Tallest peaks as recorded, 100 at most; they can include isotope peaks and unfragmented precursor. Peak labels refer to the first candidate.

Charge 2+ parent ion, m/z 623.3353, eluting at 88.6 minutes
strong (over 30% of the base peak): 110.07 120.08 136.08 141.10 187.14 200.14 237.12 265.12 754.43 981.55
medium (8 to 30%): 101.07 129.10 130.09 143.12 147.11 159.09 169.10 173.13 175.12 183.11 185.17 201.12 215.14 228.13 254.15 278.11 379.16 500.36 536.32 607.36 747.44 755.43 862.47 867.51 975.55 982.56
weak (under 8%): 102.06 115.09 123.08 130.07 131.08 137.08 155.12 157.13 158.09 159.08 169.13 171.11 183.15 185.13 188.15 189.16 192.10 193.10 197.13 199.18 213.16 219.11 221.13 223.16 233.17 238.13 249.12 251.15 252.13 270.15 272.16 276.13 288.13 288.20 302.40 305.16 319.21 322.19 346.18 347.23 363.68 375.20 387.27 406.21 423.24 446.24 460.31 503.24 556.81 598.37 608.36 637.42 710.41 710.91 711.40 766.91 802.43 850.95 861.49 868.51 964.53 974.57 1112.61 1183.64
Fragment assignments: 237.12: a_2+; 754.43: y_6+; 136.08: immonium Y; 120.08: immonium F; 187.14: IT-CO internal; 265.12: b_2+; 981.55: y_8+; 200.14: NI-CO internal; 175.12: y_1+; 607.36: y_5+; 379.16: b_3+; 867.51: y_7+; 228.13: NI internal; 755.43: y_6+ 13C; 982.56: y_8+ 13C; 536.32: y_4+; 278.11: YN internal; 215.14: IT internal; 249.12: TF internal; 423.24: y_3+; 219.11: FA internal; 158.09: y_1-NH3+; 322.19: y_2+; 406.21: y_3-NH3+; 608.36: y_5+ 13C; 375.20: NIF internal; 197.13: IT-H2O internal; 238.13: a_2+ 13C; 868.51: y_7+ 13C; 221.13: TF-CO internal; 446.24: NIFA internal; 964.53: y_8-NH3+; 188.15: IT-CO internal 13C; 305.16: y_2-NH3+; 137.08: immonium Y 13C; 157.13: AI-CO internal; 185.13: AI internal
Proposed sequence: TYNIFAITFR (0.99)
PTMs: none
Error: +0.6 ppm
Explained intensity: 59%
Backbone bonds with an ion: 8 of 9
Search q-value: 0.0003
Protein: E3 ubiquitin-protein ligase UBR2 (UBR2, Q8IWV8)
Order not fixed by the main ion series: T1-Y2

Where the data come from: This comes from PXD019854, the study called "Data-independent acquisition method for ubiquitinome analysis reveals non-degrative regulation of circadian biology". Sample origin: Homo sapiens. Enzymatic digestion was performed using trypsin. How were the spectra acquired? On Q Exactive, using HCD.